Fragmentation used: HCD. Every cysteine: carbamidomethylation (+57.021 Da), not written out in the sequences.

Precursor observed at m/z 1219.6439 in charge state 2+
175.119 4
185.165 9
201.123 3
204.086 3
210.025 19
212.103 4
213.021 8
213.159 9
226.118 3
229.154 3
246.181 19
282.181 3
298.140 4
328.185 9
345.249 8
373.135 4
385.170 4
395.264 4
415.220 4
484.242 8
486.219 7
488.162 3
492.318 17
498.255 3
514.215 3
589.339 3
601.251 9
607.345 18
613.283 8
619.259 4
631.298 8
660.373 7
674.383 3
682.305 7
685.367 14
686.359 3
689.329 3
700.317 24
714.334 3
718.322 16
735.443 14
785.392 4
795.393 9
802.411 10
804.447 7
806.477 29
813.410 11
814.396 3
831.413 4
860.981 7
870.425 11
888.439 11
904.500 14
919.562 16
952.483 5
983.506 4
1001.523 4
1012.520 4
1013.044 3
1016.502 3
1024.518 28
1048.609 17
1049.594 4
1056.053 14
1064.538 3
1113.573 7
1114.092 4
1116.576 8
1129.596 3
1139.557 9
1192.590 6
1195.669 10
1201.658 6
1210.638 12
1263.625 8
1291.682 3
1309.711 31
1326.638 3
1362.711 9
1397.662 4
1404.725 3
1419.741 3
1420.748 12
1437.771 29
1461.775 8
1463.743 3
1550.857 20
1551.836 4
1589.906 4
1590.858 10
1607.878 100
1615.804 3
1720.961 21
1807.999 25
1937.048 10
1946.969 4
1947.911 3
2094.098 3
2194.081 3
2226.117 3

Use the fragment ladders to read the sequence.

With m/z 1219.6439 and charge 2+, the precursor has a neutral mass of 2437.273 Da.

y ladder, starting at 19.018 for water plus a proton, read from the C-terminus:
y2 246.181: +227.163 = a mass that would fit K + V
y3 345.249: +99.068 = V
y4 492.318: +147.069 = F
y5 607.345: +115.027 = D
y6 735.443: +128.098 = K
y7 806.477: +71.034 = A
y8 919.562: +113.085 = L/I
y9 1048.609: +129.047 = E
y10 1195.669: +147.060 = F
y11 1309.711: +114.042 = N
y12 1437.771: +128.060 = Q
y13 1550.857: +113.086 = L/I
y14 1607.878: +57.021 = G
y15 1720.961: +113.083 = L/I
y16 1807.999: +87.038 = S
y17 1937.048: +129.049 = E
The last y ion falls 501.23 short of MH+, which corresponds to an open gap

b ladder, starting at 1.007 for a proton, read from the N-terminus:
b2 213.159: +212.152 = a mass that would fit L/I + V
b3 328.185: +115.026 = D
b4 415.220: +87.035 = S
b6 631.298: +216.078 = a mass that would fit D + T, or E + S
b7 718.322: +87.024 = S
b8 831.413: +113.091 = L/I
b9 888.439: +57.026 = G
b10 1001.523: +113.084 = L/I
b(n) 1946.969: +945.446 = an open gap

Joining the ladders at b 415.220 and y 1937.048: 87.02 = S

Partial sequence: [212.152]DSSESLGLQNFELAKDFV[227.163]. L stands for leucine or isoleucine, which have the same mass.

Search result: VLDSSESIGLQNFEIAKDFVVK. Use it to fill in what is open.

- VL: calculated 212.152, observed 212.152
- VK: calculated 227.163, observed 227.163
The whole peptide comes to 2437.274 Da, against 2437.273 measured.

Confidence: 99%
Assigned peaks: a2 at 185.165 | SI internal at 201.123 | b2 at 213.159 | y2-NH3 at 229.154 | y2 at 246.181 | b3 at 328.185 | y3 at 345.249 | b4 at 415.220 | b5-H2O at 484.242 | y4 at 492.318 | y5-H2O at 589.339 | y5 at 607.345 | b6-H2O at 613.283 | b6 at 631.298 | b7-H2O at 700.317 | b7 at 718.322 | y6 at 735.443 | y14++ at 804.447 | y7 at 806.477 | b8-H2O at 813.410 | b8 at 831.413 | y15++ at 860.981 | b9-H2O at 870.425 | b9 at 888.439 | y16++ at 904.500 | y8 at 919.562 | b10-H2O at 983.506 | b10 at 1001.523 | y9 at 1048.609 | y19++ at 1056.053 | y20++ at 1113.573 | y10 at 1195.669 | prec-H2O++ at 1210.638 | y11-H2O at 1291.682 | y11 at 1309.711 | y12-H2O at 1419.741 | y12-NH3 at 1420.748 | y12 at 1437.771 | y13 at 1550.857 | y14-NH3 at 1590.858 | y14 at 1607.878 | b15-NH3 at 1615.804 | y15 at 1720.961 | y16 at 1807.999 | y17 at 1937.048 | b18 at 1946.969 | y19-NH3 at 2094.098 | y20 at 2226.117